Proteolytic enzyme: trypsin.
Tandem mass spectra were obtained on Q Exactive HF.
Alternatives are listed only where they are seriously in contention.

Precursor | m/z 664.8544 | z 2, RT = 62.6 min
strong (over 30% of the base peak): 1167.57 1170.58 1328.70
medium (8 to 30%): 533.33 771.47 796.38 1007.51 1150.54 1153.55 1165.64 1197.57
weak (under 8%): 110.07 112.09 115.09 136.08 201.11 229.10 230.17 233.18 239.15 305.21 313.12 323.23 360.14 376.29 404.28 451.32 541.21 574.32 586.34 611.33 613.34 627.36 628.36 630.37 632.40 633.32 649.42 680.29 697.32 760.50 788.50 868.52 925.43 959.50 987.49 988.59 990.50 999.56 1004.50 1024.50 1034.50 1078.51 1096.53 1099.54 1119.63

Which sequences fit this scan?
[TMTpro]-VEVRPMMY
Est. probability: 99%

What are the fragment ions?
{"y2": 313.12, "y4": 541.21, "y5": 697.32, "y6": 796.38, "y7": 925.43, "b1": 404.28, "b2": 533.33, "b3": 632.40, "b4": 788.50, "b7^2": 574.32, "y5-17": 680.29, "b4-17": 771.47, "b5-17": 868.52, "b6-17": 999.56, "a1": 376.29, "a4": 760.50, "parent": 1328.70, "R-17 immonium": 112.09, "Y immonium": 136.08, "tag ion": 305.21}

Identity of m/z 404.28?
You are looking at b1 at m/z 404.28, which corresponds to the first residue (V), charge 1+.

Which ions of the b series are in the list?
b1, b2, b3, b4 and b7.

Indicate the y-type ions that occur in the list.
y2, y4, y5, y6 and y7.